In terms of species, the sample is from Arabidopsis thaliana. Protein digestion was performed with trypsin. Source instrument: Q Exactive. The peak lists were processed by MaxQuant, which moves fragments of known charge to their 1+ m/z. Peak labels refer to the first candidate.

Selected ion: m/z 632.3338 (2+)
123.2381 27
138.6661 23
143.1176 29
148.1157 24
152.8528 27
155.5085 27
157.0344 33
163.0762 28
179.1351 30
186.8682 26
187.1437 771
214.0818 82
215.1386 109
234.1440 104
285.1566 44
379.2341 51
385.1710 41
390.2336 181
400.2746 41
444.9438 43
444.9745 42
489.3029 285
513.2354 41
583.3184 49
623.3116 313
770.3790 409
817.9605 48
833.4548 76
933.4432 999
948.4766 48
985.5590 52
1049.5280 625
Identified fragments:
234.1440,y2+ +SK
390.2336,y4+ +GV
489.3029,y5+ +V
833.4548,y8+ +NMV
948.4766,y9+ +D
1049.5280,y10+ +T
215.1386,b2+ +TL
187.1437,a2+
Peptide: TLTDNMVVGVSK (99%)
Mods: none | Mass error: -0.8 ppm | Share of listed intensity explained: 47% | Bonds covered: 6 of 11 | Order not shown by the fragments: T1-L2, N5-V7, G9-V10, S11-K12